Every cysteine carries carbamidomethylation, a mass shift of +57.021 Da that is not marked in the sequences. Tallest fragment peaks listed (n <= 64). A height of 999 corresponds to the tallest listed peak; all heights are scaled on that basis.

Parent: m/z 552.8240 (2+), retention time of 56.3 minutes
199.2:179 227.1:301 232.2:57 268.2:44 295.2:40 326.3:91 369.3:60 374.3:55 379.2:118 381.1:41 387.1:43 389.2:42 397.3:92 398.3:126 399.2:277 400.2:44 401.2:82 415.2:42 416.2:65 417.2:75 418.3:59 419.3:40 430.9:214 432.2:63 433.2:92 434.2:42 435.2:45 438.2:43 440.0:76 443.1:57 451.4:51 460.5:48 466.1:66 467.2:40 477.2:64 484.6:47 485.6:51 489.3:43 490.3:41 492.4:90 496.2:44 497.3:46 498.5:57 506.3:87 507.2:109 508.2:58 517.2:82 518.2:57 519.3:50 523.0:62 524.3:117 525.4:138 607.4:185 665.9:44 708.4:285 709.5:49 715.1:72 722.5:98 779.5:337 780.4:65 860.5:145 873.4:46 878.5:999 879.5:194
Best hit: IIVATDLFGR (prob. 99%)
Monoisotopic mass: 1103.6339 Da | Precursor error: -0.4 ppm | Explained intensity: 54% | Backbone bonds with an ion: 7 of 9 | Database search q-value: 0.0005 | Protein: RNA helicase (TCDM_04204, V5B1V6) | Position in protein: 336-345 | Residues the ladder does not order: G9-R10
Fragment ions:
199.2 179 a2
227.1 301 b2
232.2 57 y2
268.2 44 unassigned
295.2 40 unassigned
326.3 91 b3
369.3 60 a4
374.3 55 unassigned
379.2 118 y3
381.1 41 unassigned
387.1 43 unassigned
389.2 42 unassigned
397.3 92 b4
398.3 126 unassigned
399.2 277 unassigned
400.2 44 unassigned
401.2 82 unassigned
415.2 42 unassigned
416.2 65 unassigned
417.2 75 unassigned
418.3 59 unassigned
419.3 40 unassigned
430.9 214 y8-H2O++
432.2 63 unassigned
433.2 92 unassigned
434.2 42 unassigned
435.2 45 unassigned
438.2 43 unassigned
440.0 76 unassigned
443.1 57 unassigned
451.4 51 unassigned
460.5 48 unassigned
466.1 66 unassigned
467.2 40 unassigned
477.2 64 unassigned
484.6 47 unassigned
485.6 51 unassigned
489.3 43 unassigned
490.3 41 unassigned
492.4 90 y4
496.2 44 unassigned
497.3 46 unassigned
498.5 57 b5
506.3 87 unassigned
507.2 109 unassigned
508.2 58 unassigned
517.2 82 unassigned
518.2 57 unassigned
519.3 50 unassigned
523.0 62 unassigned
524.3 117 unassigned
525.4 138 unassigned
607.4 185 y5
665.9 44 unassigned
708.4 285 y6
709.5 49 y6 isotope
715.1 72 unassigned
722.5 98 unassigned
779.5 337 y7
780.4 65 y7 isotope
860.5 145 y8-H2O
873.4 46 unassigned
878.5 999 y8
879.5 194 y8 isotope

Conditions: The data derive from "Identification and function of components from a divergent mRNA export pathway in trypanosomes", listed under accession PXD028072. This one is from Trypanosoma cruzi Dm28c. Sample details: strain: Dm28c; genotype: wild type. Peptides were generated by digestion with trypsin. Instrument: LTQ Orbitrap XL ETD. Fragment tolerance: 0.5 m/z.